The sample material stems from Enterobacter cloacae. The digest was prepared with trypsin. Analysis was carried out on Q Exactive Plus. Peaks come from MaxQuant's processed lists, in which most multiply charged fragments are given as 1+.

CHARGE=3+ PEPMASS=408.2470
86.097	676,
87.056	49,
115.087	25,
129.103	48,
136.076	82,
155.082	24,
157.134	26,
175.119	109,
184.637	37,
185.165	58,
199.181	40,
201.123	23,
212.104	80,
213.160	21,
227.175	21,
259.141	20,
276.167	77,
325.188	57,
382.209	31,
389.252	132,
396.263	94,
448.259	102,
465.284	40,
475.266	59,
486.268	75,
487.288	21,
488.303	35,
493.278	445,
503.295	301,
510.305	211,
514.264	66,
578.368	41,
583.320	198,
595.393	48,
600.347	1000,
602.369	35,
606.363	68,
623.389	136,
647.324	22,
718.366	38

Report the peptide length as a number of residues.
Its length is 11 residues.

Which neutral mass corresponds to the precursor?
Neutral mass = 3 × (m/z − 1.00728) = 1221.719 Da.

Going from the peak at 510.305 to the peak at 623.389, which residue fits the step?
Between the peaks lies a gap of 113.084, matching leucine or isoleucine (L/I), for which the residue mass is 113.084.

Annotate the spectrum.
| m/z | ion |
|---|---|
| 175.12 | y1 |
| 276.17 | y2 |
| 389.25 | y3 |
| 503.30 | y4 |
| 600.35 | y5 |
| 396.26 | b4 |
| 510.31 | b5 |
| 623.39 | b6 |
| 259.14 | y2-NH3 |
| 486.27 | y4-NH3 |
| 583.32 | y5-NH3 |
| 493.28 | b5-NH3 |
| 606.36 | b6-NH3 |
| 465.28 | b9-H2O 2+ |
| 595.39 | a6 |
| 155.08 | int GP |
| 212.10 | int PN |
| 325.19 | int PLN |
| 382.21 | int GPLN |
| 86.10 | immonium L/I |
| 87.06 | immonium N |

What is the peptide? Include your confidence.
KGPLNLPNLTR [confident]

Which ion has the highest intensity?
m/z 600.347 is due to y5, that is, the last 5 residues (PNLTR), charge 1+.

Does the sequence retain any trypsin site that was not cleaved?
Missed after K1; count 1.